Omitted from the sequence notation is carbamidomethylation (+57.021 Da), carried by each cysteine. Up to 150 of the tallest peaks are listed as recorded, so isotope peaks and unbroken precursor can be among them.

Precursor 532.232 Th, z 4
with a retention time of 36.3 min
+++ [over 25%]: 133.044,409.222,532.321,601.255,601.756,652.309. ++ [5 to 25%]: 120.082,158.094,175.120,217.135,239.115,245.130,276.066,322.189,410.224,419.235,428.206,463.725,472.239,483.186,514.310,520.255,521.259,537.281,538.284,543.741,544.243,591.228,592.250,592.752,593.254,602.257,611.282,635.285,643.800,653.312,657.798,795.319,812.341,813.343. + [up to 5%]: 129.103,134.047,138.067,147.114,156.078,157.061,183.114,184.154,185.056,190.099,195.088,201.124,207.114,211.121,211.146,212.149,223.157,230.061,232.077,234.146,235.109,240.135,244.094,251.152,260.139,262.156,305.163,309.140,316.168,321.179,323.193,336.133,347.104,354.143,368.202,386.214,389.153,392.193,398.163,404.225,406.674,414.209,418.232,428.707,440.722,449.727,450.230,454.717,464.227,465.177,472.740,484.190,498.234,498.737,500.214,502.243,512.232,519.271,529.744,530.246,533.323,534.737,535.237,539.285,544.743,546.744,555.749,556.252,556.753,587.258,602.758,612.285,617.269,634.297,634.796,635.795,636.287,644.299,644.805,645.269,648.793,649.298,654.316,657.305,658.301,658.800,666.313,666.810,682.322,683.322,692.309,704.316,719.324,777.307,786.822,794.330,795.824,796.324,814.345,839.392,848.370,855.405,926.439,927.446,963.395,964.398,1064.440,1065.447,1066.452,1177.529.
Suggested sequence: HTDEKPFACDLCDQSFR [near certain, 99%]
PTMs: only the fixed ones
Explained intensity: 68%
Cleavages seen: 14 of 16
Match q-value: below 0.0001
Protein match: Transcriptional repressor CTCFL-like (LOC113503682, A0A7E5WLA4)
Organism: Trichoplusia ni
Residues whose order the peaks leave open: H1-T2, P6-F7
Peak labels:
m/z 120.082: immonium F
m/z 133.044: immonium C(cam)
m/z 134.047: immonium C(cam) M+1
m/z 158.094: y1-NH3
m/z 175.120: y1
m/z 207.114: int. SF-CO
m/z 211.121: a2
m/z 217.135: int. PF-CO
m/z 232.077: int. AC
m/z 235.109: int. SF
m/z 239.115: b2
m/z 244.094: int. DQ
m/z 245.130: int. PF
m/z 260.139: y4-H2O++
m/z 276.066: int. CD
m/z 305.163: y2-NH3
m/z 316.168: int. PFA
m/z 322.189: y2
m/z 323.193: y2 M+1
m/z 336.133: b3-H2O
m/z 347.104: int. ACD
m/z 354.143: b3
m/z 389.153: int. CDL
m/z 392.193: y3-NH3
m/z 398.163: y6-NH3++
m/z 406.674: y6++
m/z 409.222: y3
m/z 410.224: y3 M+1
m/z 428.206: b7++
m/z 428.707: b7++ M+1
m/z 454.717: b8-H2O++
m/z 463.725: b8++
m/z 464.227: b8++ M+1
m/z 465.177: b4-H2O
m/z 483.186: b4
m/z 484.190: b4 M+1
m/z 519.271: y4-H2O
m/z 520.255: y4-NH3
m/z 521.259: y4-NH3 M+1
m/z 534.737: b9-H2O++
m/z 535.237: b9-H2O++ M+1
m/z 537.281: y4
m/z 538.284: y4 M+1
m/z 539.285: y4 M+2
m/z 543.741: b9++
m/z 544.243: b9++ M+1
m/z 544.743: b9++ M+2
m/z 591.228: int. PFACD
m/z 592.250: b10-H2O++
m/z 592.752: b10-H2O++ M+1
m/z 593.254: b10-H2O++ M+2
m/z 601.255: b10++
m/z 601.756: b10++ M+1
m/z 602.257: b10++ M+2
m/z 602.758: b10++ M+3
m/z 611.282: b5
m/z 612.285: b5 M+1
m/z 634.297: y5-H2O
m/z 635.285: y5-NH3
m/z 636.287: y5-NH3 M+1
m/z 648.793: b11-H2O++
m/z 649.298: b11-H2O++ M+1
m/z 652.309: y5
m/z 653.312: y5 M+1
m/z 654.316: y5 M+2
m/z 657.798: b11++
m/z 658.301: b11++ M+1
m/z 658.800: b11++ M+2
m/z 704.316: int. PFACDL
m/z 794.330: y6-H2O
m/z 795.319: b13++
m/z 795.824: b13++ M+1
m/z 796.324: b13++ M+2
m/z 812.341: y6
m/z 813.343: y6 M+1
m/z 814.345: y6 M+2
m/z 855.405: b7
m/z 926.439: b8
m/z 927.446: b8 M+1

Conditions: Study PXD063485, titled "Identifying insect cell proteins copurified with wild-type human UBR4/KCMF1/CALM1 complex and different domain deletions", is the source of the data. Sample organism: Trichoplusia ni. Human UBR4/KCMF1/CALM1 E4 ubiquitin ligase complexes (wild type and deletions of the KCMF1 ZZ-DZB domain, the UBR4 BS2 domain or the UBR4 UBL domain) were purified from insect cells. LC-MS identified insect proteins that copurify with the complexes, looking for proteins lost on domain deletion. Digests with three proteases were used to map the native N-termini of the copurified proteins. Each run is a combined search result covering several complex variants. Digestion was done with trypsin. The measurements used Orbitrap Exploris 480 as the mass spectrometer and HCD for fragmentation.